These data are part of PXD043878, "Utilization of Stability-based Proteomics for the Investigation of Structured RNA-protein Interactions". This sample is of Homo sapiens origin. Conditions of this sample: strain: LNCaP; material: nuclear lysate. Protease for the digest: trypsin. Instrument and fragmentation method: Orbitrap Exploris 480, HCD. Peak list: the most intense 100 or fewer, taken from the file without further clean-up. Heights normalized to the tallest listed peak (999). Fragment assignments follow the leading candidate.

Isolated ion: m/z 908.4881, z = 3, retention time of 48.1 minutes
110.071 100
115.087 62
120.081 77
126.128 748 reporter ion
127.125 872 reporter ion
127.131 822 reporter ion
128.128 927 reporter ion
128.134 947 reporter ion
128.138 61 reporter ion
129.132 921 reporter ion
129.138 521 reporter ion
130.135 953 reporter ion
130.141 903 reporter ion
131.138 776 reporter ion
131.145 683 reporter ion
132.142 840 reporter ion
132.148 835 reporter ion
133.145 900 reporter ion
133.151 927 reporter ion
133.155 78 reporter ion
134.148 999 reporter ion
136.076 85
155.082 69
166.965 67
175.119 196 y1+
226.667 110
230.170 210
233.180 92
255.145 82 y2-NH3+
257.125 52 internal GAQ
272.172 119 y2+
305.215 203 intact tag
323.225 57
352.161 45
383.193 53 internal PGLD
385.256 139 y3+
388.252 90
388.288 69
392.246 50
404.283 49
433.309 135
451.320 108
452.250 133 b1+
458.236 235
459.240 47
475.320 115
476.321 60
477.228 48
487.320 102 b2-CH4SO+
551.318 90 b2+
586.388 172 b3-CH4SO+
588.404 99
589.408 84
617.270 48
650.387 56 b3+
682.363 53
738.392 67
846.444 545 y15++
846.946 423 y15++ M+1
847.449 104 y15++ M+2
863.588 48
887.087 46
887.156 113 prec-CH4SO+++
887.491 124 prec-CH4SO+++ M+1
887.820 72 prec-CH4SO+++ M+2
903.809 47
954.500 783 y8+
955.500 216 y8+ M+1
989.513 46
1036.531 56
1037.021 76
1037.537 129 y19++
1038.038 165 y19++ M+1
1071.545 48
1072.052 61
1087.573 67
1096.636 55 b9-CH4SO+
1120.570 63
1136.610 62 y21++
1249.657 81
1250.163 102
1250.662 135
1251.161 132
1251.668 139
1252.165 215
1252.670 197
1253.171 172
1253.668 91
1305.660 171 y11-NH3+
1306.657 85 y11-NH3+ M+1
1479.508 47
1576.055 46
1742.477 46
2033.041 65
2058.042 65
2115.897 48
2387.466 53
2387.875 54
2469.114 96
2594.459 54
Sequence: [TMTpro]-M[Oxidation]VVPGLDGAQIPRDPSQQELPR (0.90)
Modified residues: a TMTpro tag on the N-terminus and oxidation on M1; Formula: C111[13C]7H196N32[15N]2O37S; Monoisotopic mass: 2722.4397 Da; Matched intensity: 79%; Backbone bonds with an ion: 8 of 21; Protein match: Fatty acid synthase (FASN, P49327); Protein's organism: Homo sapiens; Observed mass: 2722.442 Da